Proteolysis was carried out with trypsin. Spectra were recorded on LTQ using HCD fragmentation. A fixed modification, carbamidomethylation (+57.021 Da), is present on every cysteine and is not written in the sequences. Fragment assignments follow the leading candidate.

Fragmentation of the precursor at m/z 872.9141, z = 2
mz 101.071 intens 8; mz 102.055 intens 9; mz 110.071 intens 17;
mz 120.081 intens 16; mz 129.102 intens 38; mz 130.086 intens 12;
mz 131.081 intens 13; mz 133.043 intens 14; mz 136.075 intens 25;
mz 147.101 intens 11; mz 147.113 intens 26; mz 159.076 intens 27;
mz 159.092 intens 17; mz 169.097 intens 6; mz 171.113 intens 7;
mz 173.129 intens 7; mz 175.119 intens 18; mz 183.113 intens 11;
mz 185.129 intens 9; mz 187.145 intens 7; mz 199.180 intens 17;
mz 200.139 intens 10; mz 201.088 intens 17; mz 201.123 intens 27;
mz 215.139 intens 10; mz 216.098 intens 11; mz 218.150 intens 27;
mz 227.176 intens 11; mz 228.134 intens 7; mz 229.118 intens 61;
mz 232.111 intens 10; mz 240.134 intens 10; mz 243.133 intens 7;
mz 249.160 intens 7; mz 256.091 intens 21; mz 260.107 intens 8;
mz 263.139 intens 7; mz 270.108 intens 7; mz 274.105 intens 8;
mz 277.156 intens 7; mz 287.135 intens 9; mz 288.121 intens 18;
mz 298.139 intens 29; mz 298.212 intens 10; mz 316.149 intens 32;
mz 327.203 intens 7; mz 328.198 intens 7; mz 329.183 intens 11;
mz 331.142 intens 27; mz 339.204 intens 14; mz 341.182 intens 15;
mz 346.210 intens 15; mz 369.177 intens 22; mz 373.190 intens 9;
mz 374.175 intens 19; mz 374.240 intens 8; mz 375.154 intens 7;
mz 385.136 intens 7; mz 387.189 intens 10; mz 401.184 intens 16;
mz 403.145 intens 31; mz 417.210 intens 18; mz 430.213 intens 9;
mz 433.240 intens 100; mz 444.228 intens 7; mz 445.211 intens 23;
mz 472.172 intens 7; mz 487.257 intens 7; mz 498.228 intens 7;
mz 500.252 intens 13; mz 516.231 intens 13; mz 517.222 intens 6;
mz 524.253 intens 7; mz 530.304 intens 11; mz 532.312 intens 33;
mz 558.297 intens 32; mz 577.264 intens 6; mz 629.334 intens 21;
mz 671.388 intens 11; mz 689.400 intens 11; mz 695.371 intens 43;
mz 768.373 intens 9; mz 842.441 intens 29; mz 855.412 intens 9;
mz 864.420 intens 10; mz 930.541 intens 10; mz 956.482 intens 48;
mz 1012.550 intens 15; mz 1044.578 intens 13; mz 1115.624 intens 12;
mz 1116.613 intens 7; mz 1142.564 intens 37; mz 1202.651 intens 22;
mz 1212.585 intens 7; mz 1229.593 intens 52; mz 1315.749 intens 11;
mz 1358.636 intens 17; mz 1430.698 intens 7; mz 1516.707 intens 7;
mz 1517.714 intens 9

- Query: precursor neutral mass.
  First m/z − 1.00728, then × 2: 1743.814 Da.

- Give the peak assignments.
  immonium Q = 101.071, immonium E = 102.055, immonium F = 120.081, y1-18 = 129.102, y1-17 = 130.086, int. SA-28 = 131.081, immonium Y = 136.075, y1 = 147.113, int. SA = 159.076, immonium W = 159.092, y2-18 = 200.139, int. AE = 201.088, a2 = 201.123, int. SQ = 216.098, y2 = 218.150, b2 = 229.118, int. DSA-18 = 256.091, int. YV = 263.139, int. SAE-18 = 270.108, int. DSA = 274.105, int. SQA = 287.135, int. SAE = 288.121, b3-18 = 298.139, b3 = 316.149, y3-18 = 328.198, y3-17 = 329.183, y3 = 346.210, b4-18 = 369.177, int. SAES = 375.154, b4 = 387.189, int. DSAE = 403.145, y4 = 433.240, b5 = 516.231, int. NFYV = 524.253, y5 = 532.312, y6 = 695.371, y7 = 842.441, y8 = 956.482, y9 = 1142.564, y10 = 1229.593, y11 = 1358.636, y13 = 1516.707, y13 isotope = 1517.714

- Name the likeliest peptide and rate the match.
  - IDSAESWNFYVSQAK [99%]

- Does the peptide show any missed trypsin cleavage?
  The peptide contains none.

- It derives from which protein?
  Thioredoxin-like protein CXXS1 (CXXS1, Q8LDI5), residues 7 to 21.